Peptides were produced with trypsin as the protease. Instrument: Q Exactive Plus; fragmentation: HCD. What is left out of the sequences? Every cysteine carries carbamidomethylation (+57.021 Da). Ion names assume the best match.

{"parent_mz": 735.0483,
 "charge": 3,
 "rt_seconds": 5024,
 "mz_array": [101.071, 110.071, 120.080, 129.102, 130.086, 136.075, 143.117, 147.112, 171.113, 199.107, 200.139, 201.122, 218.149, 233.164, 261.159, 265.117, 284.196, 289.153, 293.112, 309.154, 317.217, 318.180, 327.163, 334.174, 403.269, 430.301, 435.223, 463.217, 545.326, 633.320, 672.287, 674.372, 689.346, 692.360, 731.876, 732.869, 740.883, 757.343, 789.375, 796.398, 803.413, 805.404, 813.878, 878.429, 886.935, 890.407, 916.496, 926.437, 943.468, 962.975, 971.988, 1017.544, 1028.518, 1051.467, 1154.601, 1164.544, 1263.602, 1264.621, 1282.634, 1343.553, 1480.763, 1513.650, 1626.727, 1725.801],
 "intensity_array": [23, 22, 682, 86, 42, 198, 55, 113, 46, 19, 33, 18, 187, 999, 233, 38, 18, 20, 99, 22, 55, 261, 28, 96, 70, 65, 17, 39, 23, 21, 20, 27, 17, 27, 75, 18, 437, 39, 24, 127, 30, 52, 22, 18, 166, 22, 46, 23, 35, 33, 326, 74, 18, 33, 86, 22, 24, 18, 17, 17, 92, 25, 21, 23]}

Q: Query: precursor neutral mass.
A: 2202.123 Da, obtained as 3 × (m/z − 1.00728).

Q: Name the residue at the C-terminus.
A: Lysine, K.

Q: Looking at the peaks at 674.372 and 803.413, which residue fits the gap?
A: The gap equals 129.041 and corresponds to glutamate (E), which has a residue mass of 129.043.

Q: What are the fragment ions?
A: 233.164 is a2; 120.080 is Imm-F; 740.883 is y13^2; 971.988 is y17^2; 318.180 is b3; 261.159 is b2; 136.075 is Imm-Y; 218.149 is y2; 886.935 is y15^2; 796.398 is y14-H2O^2; 147.112 is y1; 293.112 is int YE; 334.174 is int GLY; 1480.763 is y13; 129.102 is y1-H2O; 1154.601 is y10; 731.876 is y13-H2O^2; 1017.544 is y9; 430.301 is y4; 317.217 is y3; 143.117 is int IG-CO; 805.404 is y14^2; 171.113 is int IG; 916.496 is y8; 130.086 is y1-NH3; 463.217 is int GLYE; 265.117 is int YE-CO; 200.139 is y2-H2O; 962.975 is y17-H2O^2; 803.413 is y7; 327.163 is int PTQ; 674.372 is y6; 692.360 is y12^2; 101.071 is Imm-Q; 545.326 is y5; 309.154 is int PTQ-H2O; 110.071 is Imm-H; 633.320 is y11-NH3^2; 199.107 is int PT; 201.122 is y2-NH3; 284.196 is int IGL

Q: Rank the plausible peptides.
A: FIGLYEPTQHTLEEDLVAK
Posterior probability: 99%

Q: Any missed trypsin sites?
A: There are none.

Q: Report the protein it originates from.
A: Prenylcysteine lyase domain-containing protein (AXG93_1054s1460, A0A176WMJ2), residues 181 to 199.

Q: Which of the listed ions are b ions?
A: b2 and b3.

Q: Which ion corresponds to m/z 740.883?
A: m/z 740.883 corresponds to y13^2, i.e. the last 13 residues (PTQHTLEEDLVAK), charge 2+.